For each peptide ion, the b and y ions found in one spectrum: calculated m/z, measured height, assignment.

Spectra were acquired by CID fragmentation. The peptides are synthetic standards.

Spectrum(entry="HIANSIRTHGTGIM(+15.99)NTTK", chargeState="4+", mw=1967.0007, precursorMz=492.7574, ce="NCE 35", moz=[147.113, 175.108, 218.619, 232.129, 248.160, 251.150, 262.135, 305.647, 318.677, 322.187, 344.190, 349.208, 359.178, 362.189, 363.197, 390.700, 396.879, 415.886, 436.230, 441.223, 453.581, 463.251, 469.734, 482.589, 515.781, 523.262, 538.264, 540.607, 544.291, 549.614, 573.293, 574.290, 588.788, 594.815, 607.972, 610.286, 610.988, 623.326, 636.346, 666.838, 679.868, 723.371, 723.380, 753.386, 780.392, 792.448, 810.407, 823.918, 859.436, 881.440, 893.495, 938.461], y=[6, 2, 1, 2, 9, 45, 1, 8, 1, 1, 18, 3, 2, 11, 24, 27, 90, 45, 11, 9, 25, 33, 21, 12, 47, 3, 5, 11, 13, 4, 60, 26, 5, 9, 30, 100, 73, 37, 2, 4, 10, 16, 16, 2, 41, 1, 3, 2, 1, 6, 2, 2], assignment=["y1", "y3++", "b4++", "y4++", "y2", "b2", "b5++", "y5++", "b6++", "b3", "b9+++", "y3", "y10+++", "y6++", "b10+++", "y7++", "b11+++", "b12+++", "b4", "y8++", "b13+++", "y4", "y9++", "y13+++", "b9++", "b5", "y10++", "b15+++", "b10++", "y15+++", "y16+++", "b16+++", "y11++", "b11++", "b17+++", "y5", "y17+++", "b12++", "b6", "y12++", "b13++", "y6", "y13++", "b14++", "y7", "b7", "b15++", "y15++", "y16++", "y8", "b8", "y9"])

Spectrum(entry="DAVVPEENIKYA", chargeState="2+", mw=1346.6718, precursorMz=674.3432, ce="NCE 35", moz=[187.071, 253.118, 286.140, 381.213, 385.208, 482.243, 482.261, 494.297, 531.777, 548.288, 581.311, 608.340, 611.304, 616.830, 629.819, 737.383, 740.346, 854.389, 866.425, 963.478, 967.473, 1062.547, 1095.568, 1161.615, 1232.652, 1258.631], y=[1, 7, 38, 11, 32, 10, 10, 1, 15, 2, 4, 2, 1, 1, 13, 3, 1, 1, 1, 100, 13, 16, 15, 1, 1, 1], assignment=["b2", "y2", "b3", "y3", "b4", "y8++", "b5", "y4", "y9++", "b10++", "y10++", "y5", "b6", "y11++", "b11++", "y6", "b7", "b8", "y7", "y8", "b9", "y9", "b10", "y10", "y11", "b11"])

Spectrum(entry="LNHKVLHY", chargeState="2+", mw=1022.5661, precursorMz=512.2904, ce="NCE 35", moz=[182.081, 228.134, 247.148, 266.150, 319.140, 330.197, 353.224, 365.193, 398.727, 421.753, 432.224, 455.748, 493.288, 531.293, 592.357, 659.388, 705.441, 796.446, 842.500, 910.489], y=[10, 5, 8, 2, 13, 1, 1, 16, 50, 100, 9, 29, 9, 10, 5, 20, 10, 17, 4, 7], assignment=["y1", "b2", "b4++", "y4++", "y2", "y5++", "b6++", "b3", "y6++", "b7++", "y3", "y7++", "b4", "y4", "b5", "y5", "b6", "y6", "b7", "y7"])

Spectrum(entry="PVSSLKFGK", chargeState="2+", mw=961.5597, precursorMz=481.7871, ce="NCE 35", moz=[147.113, 197.128, 204.134, 240.152, 284.160, 306.689, 340.211, 351.203, 371.193, 380.224, 383.727, 433.261, 484.277, 592.382, 612.372, 679.414, 759.440, 766.446, 816.461, 865.514], y=[3, 21, 2, 1, 7, 1, 2, 14, 3, 2, 12, 10, 1, 7, 5, 11, 4, 100, 11, 8], assignment=["y1", "b2", "y2", "y4++", "b3", "b6++", "y6++", "y3", "b4", "b7++", "y7++", "y8++", "b5", "y5", "b6", "y6", "b7", "y7", "b8", "y8"])

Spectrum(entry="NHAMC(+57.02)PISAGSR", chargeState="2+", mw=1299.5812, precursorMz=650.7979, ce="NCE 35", moz=[252.109, 262.151, 319.172, 323.146, 344.193, 356.139, 390.210, 424.208, 454.187, 456.197, 477.242, 489.728, 491.715, 520.226, 525.247, 590.326, 593.776, 614.217, 687.378, 711.270, 824.354, 847.409, 911.386, 978.450, 982.423, 1039.445, 1049.487, 1126.477, 1186.546], y=[38, 2, 5, 32, 1, 1, 4, 1, 16, 1, 16, 2, 1, 1, 2, 4, 44, 30, 56, 2, 10, 56, 2, 76, 4, 3, 100, 6, 1], assignment=["b2", "y2", "y3", "b3", "y7++", "b6++", "y4", "y8++", "b4", "b8++", "y5", "y9++", "b9++", "b10++", "y10++", "y6", "y11++", "b5", "y7", "b6", "b7", "y8", "b8", "y9", "b9", "b10", "y10", "b11", "y11"])

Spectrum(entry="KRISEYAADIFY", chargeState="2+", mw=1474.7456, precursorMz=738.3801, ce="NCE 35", moz=[285.203, 329.150, 389.216, 398.287, 424.735, 442.234, 460.253, 485.319, 517.767, 557.261, 574.309, 614.362, 628.298, 647.843, 674.333, 699.335, 777.425, 848.462, 862.398, 919.500, 991.441, 1034.526, 1078.473, 1147.611, 1294.679, 1347.658], y=[1, 26, 1, 2, 3, 4, 3, 1, 34, 8, 46, 9, 1, 100, 1, 1, 7, 11, 2, 14, 1, 28, 1, 42, 2, 1], assignment=["b2", "y2", "b6++", "b3", "b7++", "y3", "b8++", "b4", "b9++", "y4", "b10++", "b5", "y5", "b11++", "y11++", "y6", "b6", "b7", "y7", "b8", "y8", "b9", "y9", "b10", "b11", "y11"])